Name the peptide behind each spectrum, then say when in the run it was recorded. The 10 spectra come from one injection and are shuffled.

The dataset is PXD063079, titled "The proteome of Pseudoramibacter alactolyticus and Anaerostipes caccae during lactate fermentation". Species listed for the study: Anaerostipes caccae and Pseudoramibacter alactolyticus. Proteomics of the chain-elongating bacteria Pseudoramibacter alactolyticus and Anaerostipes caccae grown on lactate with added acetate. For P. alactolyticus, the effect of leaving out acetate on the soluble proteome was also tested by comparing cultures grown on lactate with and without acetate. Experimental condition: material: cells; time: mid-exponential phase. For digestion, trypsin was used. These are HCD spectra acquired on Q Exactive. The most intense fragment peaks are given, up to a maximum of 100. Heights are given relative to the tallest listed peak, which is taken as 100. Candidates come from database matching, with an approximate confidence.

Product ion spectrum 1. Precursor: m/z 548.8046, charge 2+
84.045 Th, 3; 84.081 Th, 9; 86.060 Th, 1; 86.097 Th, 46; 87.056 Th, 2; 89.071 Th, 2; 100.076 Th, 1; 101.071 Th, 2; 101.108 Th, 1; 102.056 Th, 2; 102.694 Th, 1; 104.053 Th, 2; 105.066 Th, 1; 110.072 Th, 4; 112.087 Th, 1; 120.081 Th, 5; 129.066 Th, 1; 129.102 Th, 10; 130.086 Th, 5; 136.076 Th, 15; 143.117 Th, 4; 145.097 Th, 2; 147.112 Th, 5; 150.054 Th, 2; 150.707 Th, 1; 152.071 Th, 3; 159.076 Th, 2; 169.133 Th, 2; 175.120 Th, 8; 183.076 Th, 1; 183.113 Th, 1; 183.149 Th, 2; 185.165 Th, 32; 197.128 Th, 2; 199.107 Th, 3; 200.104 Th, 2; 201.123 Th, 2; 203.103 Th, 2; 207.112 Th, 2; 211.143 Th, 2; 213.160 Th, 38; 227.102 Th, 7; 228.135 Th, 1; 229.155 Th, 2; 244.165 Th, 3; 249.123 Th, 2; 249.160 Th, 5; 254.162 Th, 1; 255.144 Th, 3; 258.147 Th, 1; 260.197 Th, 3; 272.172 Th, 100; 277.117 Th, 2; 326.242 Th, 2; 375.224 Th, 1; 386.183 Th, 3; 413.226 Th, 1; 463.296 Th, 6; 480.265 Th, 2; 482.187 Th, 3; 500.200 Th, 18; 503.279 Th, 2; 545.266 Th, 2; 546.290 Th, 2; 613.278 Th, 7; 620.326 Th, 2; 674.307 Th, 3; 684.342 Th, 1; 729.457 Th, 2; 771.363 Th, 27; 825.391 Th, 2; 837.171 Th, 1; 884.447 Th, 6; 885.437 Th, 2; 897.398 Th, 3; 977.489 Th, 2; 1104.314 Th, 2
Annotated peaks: 175.12 is y1 | 272.17 is y2 | 545.27 is y5 | 674.31 is y6 | 771.36 is y7 | 386.18 is y7++ | 884.45 is y8 | 213.16 is b2 | 326.24 is b3 | 254.16 is y2-H2O | 255.14 is y2-NH3 | 185.17 is a2 | 159.08 is int TG | 183.15 is int LP-CO | 199.11 is int PE-CO | 211.14 is int LP | 227.10 is int PE | 500.20 is int PETGD | 84.05 is immonium E-H2O | 86.10 is immonium L/I | 102.06 is immonium E | 112.09 is immonium R-NH3
ID: IVLPETGDPR
Confidence: 0.99
RT: 24.5 min

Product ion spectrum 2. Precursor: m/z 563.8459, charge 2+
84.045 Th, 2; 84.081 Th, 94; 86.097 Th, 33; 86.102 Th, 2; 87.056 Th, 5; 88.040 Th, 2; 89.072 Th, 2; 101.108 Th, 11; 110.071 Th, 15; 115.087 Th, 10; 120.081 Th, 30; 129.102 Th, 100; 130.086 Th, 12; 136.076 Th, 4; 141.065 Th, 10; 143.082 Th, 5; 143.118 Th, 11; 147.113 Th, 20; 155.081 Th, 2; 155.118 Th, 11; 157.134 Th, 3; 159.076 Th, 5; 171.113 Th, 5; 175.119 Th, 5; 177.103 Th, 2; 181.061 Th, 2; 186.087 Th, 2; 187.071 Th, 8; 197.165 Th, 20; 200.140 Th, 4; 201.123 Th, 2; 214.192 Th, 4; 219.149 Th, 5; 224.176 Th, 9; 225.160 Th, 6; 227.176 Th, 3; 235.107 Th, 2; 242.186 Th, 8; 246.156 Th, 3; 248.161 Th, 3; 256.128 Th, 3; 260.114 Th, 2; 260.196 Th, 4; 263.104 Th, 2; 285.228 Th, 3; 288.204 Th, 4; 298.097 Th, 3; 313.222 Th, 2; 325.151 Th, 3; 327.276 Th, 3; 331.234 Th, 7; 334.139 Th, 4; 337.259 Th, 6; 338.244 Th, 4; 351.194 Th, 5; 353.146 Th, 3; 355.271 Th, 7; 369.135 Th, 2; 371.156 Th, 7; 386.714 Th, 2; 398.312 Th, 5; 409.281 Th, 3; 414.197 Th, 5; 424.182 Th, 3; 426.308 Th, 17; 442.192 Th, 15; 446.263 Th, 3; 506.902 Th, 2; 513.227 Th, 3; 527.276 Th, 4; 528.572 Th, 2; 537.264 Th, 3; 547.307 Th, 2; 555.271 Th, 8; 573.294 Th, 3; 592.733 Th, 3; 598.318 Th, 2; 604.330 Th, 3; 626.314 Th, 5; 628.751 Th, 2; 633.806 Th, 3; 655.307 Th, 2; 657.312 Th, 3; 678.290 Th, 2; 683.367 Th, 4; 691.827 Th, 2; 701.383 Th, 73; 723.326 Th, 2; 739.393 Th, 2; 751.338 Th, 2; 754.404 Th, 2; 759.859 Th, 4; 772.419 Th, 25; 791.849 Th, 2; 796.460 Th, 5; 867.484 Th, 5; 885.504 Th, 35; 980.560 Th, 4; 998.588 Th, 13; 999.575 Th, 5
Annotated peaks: 147.11 is y1 | 260.20 is y2 | 331.23 is y3 | 446.26 is y4 | 547.31 is y5 | 604.33 is y6 | 701.38 is y7 | 351.19 is y7++ | 772.42 is y8 | 386.71 is y8++ | 885.50 is y9 | 998.59 is y10 | 242.19 is b2 | 355.27 is b3 | 426.31 is b4 | 796.46 is b8 | 129.10 is y1-H2O | 130.09 is y1-NH3 | 313.22 is y3-H2O | 683.37 is y7-H2O | 754.40 is y8-H2O | 224.18 is b2-H2O | 225.16 is b2-NH3 | 337.26 is b3-H2O | 338.24 is b3-NH3 | 409.28 is b4-NH3 | 101.11 is a1 | 214.19 is a2 | 327.28 is a3 | 398.31 is a4 | 256.13 is int PGT | 371.16 is int PGTD | 442.19 is int PGTDA | 84.08 is immonium K-NH3 | 86.10 is immonium L/I | 88.04 is immonium D
ID: KLLAPGTDAIK
Confidence: 0.99
RT: 20.9 min

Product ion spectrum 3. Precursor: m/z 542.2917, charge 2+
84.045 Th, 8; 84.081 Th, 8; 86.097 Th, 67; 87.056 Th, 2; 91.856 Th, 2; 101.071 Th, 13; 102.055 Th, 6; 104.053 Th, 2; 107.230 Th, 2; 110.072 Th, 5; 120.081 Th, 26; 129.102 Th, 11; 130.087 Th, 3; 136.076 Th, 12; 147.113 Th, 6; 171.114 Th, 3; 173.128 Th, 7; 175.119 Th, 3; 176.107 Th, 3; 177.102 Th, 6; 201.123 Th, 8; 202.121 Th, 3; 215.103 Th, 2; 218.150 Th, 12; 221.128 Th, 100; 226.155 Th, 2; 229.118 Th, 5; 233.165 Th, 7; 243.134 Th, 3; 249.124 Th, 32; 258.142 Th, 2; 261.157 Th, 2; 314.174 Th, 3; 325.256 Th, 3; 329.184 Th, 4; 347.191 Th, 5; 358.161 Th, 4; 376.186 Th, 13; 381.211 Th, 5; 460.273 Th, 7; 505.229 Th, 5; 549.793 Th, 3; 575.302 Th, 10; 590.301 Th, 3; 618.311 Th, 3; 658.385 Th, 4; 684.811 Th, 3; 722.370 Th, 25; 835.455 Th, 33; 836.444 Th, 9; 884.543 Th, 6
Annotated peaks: 147.11 is y1 | 218.15 is y2 | 347.19 is y3 | 460.27 is y4 | 575.30 is y5 | 722.37 is y6 | 835.46 is y7 | 249.12 is b2 | 129.10 is y1-H2O | 130.09 is y1-NH3 | 201.12 is y2-NH3 | 329.18 is y3-H2O | 221.13 is a2 | 229.12 is int DL | 233.17 is int FL-CO | 243.13 is int LE | 261.16 is int FL | 358.16 is int DLE | 376.19 is int LFD | 505.23 is int FDLE | 84.05 is immonium E-H2O | 84.08 is immonium K-NH3 | 86.10 is immonium L/I | 102.06 is immonium E | 120.08 is immonium F
ID: TFLFDLEAK
Confidence: 0.99
RT: 46.8 min

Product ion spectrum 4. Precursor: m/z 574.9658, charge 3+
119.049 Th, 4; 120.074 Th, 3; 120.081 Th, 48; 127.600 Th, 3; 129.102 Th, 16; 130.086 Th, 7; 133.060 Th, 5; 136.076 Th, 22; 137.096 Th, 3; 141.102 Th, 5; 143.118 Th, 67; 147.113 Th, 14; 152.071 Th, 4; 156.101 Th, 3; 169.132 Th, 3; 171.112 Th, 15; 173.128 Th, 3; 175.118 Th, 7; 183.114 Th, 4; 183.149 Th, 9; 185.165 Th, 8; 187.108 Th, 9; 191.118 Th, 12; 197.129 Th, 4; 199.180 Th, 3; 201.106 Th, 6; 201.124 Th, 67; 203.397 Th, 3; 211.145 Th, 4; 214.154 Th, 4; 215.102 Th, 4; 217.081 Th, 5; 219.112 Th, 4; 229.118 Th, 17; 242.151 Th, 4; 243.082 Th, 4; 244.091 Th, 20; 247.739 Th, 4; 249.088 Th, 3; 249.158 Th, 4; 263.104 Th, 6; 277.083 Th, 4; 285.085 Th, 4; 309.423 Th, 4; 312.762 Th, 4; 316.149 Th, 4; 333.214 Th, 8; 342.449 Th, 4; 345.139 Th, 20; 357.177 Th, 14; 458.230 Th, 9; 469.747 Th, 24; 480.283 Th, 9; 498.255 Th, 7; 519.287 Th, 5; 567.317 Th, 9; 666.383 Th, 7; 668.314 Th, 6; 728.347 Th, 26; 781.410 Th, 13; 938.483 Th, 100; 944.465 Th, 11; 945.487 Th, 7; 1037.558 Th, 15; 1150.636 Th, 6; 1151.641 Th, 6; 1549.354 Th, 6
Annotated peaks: 175.12 is y1 | 498.26 is y3 | 728.35 is y5 | 938.48 is y7 | 469.75 is y7++ | 1037.56 is y8 | 519.29 is y8++ | 1150.64 is y9 | 229.12 is b2 | 567.32 is y9-NH3++ | 668.31 is b6-H2O | 201.12 is a2 | 345.14 is int TDQ | 357.18 is int DQI | 1151.64 is y9 iso1
ID: DLTDQIVPITEHWR
Confidence: 0.99
RT: 47.7 min

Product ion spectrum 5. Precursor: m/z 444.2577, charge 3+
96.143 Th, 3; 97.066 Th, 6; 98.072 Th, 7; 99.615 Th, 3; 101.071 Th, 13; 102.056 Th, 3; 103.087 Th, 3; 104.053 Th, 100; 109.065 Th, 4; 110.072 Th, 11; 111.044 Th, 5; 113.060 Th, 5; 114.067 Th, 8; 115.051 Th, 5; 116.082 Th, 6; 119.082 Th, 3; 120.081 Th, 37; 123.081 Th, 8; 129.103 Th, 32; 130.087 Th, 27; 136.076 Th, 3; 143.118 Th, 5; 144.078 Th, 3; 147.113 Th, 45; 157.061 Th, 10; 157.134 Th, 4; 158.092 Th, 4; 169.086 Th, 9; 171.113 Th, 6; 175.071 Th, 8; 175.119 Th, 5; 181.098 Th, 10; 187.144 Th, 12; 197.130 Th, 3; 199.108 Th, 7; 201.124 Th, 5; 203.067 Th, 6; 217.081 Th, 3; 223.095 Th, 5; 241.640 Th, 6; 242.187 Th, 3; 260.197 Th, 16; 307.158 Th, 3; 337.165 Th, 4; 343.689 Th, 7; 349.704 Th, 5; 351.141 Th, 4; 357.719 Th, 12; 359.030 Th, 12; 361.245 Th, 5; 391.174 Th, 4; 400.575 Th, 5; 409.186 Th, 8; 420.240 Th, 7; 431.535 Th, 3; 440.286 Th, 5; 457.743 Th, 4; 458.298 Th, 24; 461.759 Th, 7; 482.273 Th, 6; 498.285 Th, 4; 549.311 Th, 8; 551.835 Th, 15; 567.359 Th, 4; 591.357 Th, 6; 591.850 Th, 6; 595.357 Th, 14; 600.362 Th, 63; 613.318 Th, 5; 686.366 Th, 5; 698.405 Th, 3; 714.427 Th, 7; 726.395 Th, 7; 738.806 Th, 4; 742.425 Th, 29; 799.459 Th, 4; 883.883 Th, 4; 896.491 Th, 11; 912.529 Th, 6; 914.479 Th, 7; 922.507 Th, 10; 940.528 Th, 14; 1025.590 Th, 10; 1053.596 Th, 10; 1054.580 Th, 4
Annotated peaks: 147.11 is y1 | 260.20 is y2 | 361.25 is y3 | 458.30 is y4 | 551.84 is y9++ | 600.36 is y10++ | 400.58 is y10+++ | 498.29 is b4 | 613.32 is b5 | 307.16 is b5++ | 726.40 is b6 | 129.10 is y1-H2O | 130.09 is y1-NH3 | 242.19 is y2-H2O | 440.29 is y4-H2O | 591.36 is y10-H2O++ | 591.85 is y10-NH3++ | 698.41 is a6 | 171.11 is int PT-CO | 181.10 is int PT-H2O | 199.11 is int PT | 482.27 is int PLRD | 595.36 is int PLRDI | 742.43 is int PLRDIF | 104.05 is immonium M | 120.08 is immonium F
ID: MPLRDIFPTIK
Confidence: 0.99
RT: 43.7 min

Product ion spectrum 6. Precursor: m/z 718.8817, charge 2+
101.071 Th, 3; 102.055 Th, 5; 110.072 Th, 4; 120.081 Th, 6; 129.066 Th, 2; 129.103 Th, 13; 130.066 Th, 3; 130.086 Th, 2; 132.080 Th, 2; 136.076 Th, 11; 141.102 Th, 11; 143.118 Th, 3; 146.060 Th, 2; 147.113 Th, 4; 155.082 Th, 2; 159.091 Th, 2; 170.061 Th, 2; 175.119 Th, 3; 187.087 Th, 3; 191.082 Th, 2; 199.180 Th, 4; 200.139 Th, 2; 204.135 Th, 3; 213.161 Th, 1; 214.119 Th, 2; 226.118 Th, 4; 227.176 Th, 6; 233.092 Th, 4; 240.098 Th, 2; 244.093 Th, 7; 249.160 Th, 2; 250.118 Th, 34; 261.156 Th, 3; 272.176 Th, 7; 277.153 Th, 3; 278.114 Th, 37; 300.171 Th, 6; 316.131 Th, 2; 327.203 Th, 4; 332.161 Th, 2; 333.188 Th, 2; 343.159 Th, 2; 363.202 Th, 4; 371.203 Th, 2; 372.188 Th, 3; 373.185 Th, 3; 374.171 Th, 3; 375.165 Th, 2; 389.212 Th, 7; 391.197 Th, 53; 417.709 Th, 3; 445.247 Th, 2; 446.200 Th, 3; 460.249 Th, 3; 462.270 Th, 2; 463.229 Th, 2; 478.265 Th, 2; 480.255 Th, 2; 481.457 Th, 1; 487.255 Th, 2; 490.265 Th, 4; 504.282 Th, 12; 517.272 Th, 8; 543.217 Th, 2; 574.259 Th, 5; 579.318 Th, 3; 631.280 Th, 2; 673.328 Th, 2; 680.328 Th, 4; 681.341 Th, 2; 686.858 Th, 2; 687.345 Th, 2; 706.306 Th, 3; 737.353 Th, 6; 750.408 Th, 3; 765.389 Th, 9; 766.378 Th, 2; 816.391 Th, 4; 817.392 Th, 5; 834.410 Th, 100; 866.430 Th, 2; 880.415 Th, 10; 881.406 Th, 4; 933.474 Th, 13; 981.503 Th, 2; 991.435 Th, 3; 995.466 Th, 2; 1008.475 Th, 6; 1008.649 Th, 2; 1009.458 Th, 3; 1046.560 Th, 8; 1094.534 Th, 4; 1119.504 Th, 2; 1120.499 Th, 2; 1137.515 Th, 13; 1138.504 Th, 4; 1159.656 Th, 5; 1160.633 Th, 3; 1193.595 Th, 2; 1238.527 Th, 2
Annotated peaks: 147.11 is y1 | 204.14 is y2 | 261.16 is y3 | 389.21 is y4 | 460.25 is y5 | 517.27 is y6 | 680.33 is y7 | 737.35 is y8 | 834.41 is y9 | 417.71 is y9++ | 933.47 is y10 | 1046.56 is y11 | 1159.66 is y12 | 278.11 is b2 | 391.20 is b3 | 504.28 is b4 | 129.10 is y1-H2O | 130.09 is y1-NH3 | 371.20 is y4-H2O | 372.19 is y4-NH3 | 332.16 is y7-NH3++ | 817.39 is y9-NH3 | 373.19 is b3-H2O | 374.17 is b3-NH3 | 487.26 is b4-NH3 | 250.12 is a2 | 363.20 is a3 | 129.07 is int GA | 155.08 is int PG | 199.18 is int IL-CO | 213.16 is int LV | 227.18 is int IL | 249.16 is int YI-CO | 277.15 is int YI | 375.17 is int PGYG | 446.20 is int PGYGA | 574.26 is int PGYGAQ | 101.07 is immonium Q | 136.08 is immonium Y
ID: NYILVPGYGAQGGK
Confidence: 0.99
RT: 34.1 min

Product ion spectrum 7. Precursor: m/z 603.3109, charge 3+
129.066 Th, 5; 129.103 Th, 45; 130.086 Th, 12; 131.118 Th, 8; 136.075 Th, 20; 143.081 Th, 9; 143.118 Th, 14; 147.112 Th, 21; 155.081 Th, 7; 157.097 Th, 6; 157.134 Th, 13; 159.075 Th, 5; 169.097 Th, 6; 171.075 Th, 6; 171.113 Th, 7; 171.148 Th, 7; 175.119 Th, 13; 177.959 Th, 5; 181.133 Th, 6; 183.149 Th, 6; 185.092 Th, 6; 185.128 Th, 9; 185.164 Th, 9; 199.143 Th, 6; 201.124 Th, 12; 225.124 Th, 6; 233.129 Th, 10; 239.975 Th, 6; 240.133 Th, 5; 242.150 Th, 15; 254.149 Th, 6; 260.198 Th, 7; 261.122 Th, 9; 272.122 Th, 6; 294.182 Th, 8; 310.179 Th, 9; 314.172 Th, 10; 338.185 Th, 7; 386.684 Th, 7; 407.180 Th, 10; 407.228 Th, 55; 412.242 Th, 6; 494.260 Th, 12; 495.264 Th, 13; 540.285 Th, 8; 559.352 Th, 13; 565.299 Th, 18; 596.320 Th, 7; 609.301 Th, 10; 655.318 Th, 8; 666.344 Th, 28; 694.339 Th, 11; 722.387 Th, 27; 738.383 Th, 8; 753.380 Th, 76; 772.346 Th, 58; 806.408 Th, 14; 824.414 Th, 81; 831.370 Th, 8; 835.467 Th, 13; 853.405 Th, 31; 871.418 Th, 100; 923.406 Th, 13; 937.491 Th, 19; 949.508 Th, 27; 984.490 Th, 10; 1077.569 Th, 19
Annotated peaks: 147.11 is y1 | 310.18 is y2 | 407.23 is y3 | 494.26 is y4 | 565.30 is y5 | 666.34 is y6 | 753.38 is y7 | 824.41 is y8 | 937.49 is y9 | 772.35 is b8 | 386.68 is b8++ | 871.42 is b9 | 984.49 is b10 | 129.10 is y1-H2O | 130.09 is y1-NH3 | 806.41 is y8-H2O | 853.41 is b9-H2O | 143.12 is int AV-CO | 157.10 is int SP-CO | 157.13 is int IA-CO | 159.08 is int AS | 169.10 is int PA | 171.11 is int AV | 185.09 is int SP | 185.13 is int IA | 233.13 is int PY-CO | 261.12 is int PY | 136.08 is immonium Y
ID: DSGDKTPAVIASTASPYK
Confidence: 0.99
RT: 26.0 min

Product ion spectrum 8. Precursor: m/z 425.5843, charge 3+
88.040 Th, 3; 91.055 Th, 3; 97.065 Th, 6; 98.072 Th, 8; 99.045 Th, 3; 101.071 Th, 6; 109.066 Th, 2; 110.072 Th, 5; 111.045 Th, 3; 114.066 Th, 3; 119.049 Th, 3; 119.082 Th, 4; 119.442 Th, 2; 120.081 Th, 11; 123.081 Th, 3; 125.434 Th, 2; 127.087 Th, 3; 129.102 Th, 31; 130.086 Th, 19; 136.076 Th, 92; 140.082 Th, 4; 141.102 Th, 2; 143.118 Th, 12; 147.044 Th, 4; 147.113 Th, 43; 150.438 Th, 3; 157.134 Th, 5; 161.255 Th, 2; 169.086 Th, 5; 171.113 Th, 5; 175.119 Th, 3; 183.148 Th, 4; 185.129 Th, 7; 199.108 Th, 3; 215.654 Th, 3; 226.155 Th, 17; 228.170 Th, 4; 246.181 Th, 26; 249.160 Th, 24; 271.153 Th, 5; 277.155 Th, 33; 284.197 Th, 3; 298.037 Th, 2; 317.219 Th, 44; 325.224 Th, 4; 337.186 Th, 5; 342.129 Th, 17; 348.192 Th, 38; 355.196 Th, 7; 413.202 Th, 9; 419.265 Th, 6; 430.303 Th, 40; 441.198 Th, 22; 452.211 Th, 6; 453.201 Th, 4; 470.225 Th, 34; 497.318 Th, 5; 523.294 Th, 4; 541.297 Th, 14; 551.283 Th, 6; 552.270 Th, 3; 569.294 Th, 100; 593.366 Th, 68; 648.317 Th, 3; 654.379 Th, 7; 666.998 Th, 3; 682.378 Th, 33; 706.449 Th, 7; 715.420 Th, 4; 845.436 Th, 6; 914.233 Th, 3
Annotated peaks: 147.11 is y1 | 246.18 is y2 | 317.22 is y3 | 430.30 is y4 | 215.65 is y4++ | 593.37 is y5 | 706.45 is y6 | 226.16 is b2 | 355.20 is b3 | 470.23 is b4 | 569.29 is b5 | 682.38 is b6 | 845.44 is b7 | 129.10 is y1-H2O | 130.09 is y1-NH3 | 228.17 is y2-H2O | 337.19 is b3-H2O | 452.21 is b4-H2O | 453.20 is b4-NH3 | 551.28 is b5-H2O | 552.27 is b5-NH3 | 541.30 is a5 | 654.38 is a6 | 143.12 is int AV-CO | 157.13 is int LA-CO | 171.11 is int AV | 185.13 is int LA | 249.16 is int IY-CO | 277.16 is int IY | 284.20 is int LAV | 342.13 is int PED | 348.19 is int YLA | 441.20 is int PEDV | 88.04 is immonium D | 136.08 is immonium Y
ID: KPEDVIYLAVK
Confidence: 0.99
RT: 34.0 min

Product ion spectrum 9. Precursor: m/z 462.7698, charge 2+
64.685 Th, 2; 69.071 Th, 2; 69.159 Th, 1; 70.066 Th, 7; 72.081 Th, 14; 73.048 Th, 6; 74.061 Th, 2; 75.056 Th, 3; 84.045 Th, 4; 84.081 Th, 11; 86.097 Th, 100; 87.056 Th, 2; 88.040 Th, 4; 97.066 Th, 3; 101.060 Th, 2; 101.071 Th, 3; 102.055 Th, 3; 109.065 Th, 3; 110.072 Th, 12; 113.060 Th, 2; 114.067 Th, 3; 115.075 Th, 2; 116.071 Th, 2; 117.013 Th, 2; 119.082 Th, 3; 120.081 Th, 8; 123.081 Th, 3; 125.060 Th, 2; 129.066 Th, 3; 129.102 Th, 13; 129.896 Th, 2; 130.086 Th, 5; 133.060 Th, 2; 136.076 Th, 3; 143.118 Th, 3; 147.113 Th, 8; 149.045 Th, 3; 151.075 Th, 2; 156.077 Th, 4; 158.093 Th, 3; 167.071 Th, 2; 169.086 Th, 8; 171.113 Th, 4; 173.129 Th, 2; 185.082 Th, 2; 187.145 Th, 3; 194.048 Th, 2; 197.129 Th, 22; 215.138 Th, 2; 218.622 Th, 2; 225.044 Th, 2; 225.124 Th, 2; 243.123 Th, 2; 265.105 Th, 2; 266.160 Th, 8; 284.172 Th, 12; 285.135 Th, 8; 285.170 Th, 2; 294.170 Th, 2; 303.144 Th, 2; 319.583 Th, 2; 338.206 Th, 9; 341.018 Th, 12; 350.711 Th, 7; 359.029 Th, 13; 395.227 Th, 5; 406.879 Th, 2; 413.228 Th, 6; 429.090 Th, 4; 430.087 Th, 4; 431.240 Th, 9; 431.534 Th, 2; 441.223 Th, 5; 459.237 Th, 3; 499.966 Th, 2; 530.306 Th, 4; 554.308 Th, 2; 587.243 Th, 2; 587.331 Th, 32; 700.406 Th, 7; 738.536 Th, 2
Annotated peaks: 147.11 is y1 | 284.17 is y2 | 431.24 is y3 | 530.31 is y4 | 587.33 is y5 | 294.17 is y5++ | 700.41 is y6 | 350.71 is y6++ | 225.12 is b2 | 338.21 is b3 | 395.23 is b4 | 129.10 is y1-H2O | 130.09 is y1-NH3 | 266.16 is y2-H2O | 413.23 is y3-H2O | 84.05 is a1 | 197.13 is a2 | 143.12 is int LG-CO | 171.11 is int LG | 285.14 is int FH | 441.22 is int GVFH | 72.08 is immonium V | 84.08 is immonium K-NH3 | 86.10 is immonium L/I | 101.07 is immonium Q | 110.07 is immonium H | 120.08 is immonium F
ID: [Gln->pyro-Glu]-QILGVFHK
Confidence: 0.99
RT: 39.6 min

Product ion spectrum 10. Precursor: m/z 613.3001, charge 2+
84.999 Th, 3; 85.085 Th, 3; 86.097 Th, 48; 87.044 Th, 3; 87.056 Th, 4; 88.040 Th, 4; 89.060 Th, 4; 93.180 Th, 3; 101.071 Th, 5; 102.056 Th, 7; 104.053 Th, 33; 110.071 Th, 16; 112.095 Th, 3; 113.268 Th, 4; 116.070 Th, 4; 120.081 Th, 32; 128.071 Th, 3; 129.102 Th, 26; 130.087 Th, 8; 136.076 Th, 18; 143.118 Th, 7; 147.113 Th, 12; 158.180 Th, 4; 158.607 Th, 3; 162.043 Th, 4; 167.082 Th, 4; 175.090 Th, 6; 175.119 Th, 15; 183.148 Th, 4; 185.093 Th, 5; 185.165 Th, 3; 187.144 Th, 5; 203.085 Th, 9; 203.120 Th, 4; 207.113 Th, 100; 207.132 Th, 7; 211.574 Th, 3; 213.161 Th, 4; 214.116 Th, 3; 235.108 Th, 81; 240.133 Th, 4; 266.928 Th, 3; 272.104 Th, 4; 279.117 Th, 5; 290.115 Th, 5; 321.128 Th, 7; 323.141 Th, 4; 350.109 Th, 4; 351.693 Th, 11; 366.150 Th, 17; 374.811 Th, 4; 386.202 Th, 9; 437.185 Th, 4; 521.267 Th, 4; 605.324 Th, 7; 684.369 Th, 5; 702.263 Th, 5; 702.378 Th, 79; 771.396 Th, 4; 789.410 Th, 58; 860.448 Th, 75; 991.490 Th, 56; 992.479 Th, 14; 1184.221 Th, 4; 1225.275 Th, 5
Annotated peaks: 175.12 is y1 | 605.32 is y5 | 702.38 is y6 | 351.69 is y6++ | 789.41 is y7 | 860.45 is y8 | 991.49 is y9 | 235.11 is b2 | 366.15 is b3 | 437.19 is b4 | 684.37 is y6-H2O | 771.40 is y7-H2O | 386.20 is y7-H2O++ | 207.11 is a2 | 167.08 is int SP-H2O | 175.09 is int MA-CO | 185.09 is int SP | 203.09 is int MA | 279.12 is int FM | 290.12 is int MAS | 86.10 is immonium L/I | 102.06 is immonium E | 104.05 is immonium M | 120.08 is immonium F
ID: SFMASPSTIER
Confidence: 0.99
RT: 26.4 min